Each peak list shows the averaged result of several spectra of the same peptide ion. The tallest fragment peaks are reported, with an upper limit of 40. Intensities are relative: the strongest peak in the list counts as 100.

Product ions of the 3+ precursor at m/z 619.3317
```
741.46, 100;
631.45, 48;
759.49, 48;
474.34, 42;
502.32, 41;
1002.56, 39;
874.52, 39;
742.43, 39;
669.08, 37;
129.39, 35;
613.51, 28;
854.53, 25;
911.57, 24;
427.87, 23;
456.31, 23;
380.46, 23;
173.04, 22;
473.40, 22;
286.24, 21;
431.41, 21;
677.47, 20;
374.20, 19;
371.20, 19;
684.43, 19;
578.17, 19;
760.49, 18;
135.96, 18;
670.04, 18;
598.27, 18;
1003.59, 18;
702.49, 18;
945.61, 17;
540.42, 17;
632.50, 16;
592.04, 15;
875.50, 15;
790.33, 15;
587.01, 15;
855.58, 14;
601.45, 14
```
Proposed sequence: RAM[+15.9949]VPLGLGADGAEAAGRK - 99%
Mods: oxidation on M3
Chemical formula: C77H134N26O25S
Share of listed intensity explained: 72%
Backbone bonds with an ion: 10 of 18
Assigned peaks: 741.46 b7 or y16++; 631.45 y6; 759.49 y8; 474.34 b4; 502.32 y5; 1002.56 y11; 874.52 y9; 669.08 b14-H2O++; 854.53 b8; 911.57 b9; 427.87 b8++; 456.31 b4-H2O or b9++; 380.46 y8++; 473.40 y10++; 286.24 y2-NH3 or b5++; 431.41 y4; 684.43 b6; 578.17 b12++ or y13-H2O++; 760.49 y8 isotope; 1003.59 y11 isotope; 702.49 y7; 945.61 y10; 540.42 b11-H2O++; 632.50 y6 isotope; 875.50 y9 isotope; 587.01 y13++

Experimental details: The material is from Zea mays. How were the ions fragmented? By HCD. Fragment tolerance: 0.5 m/z.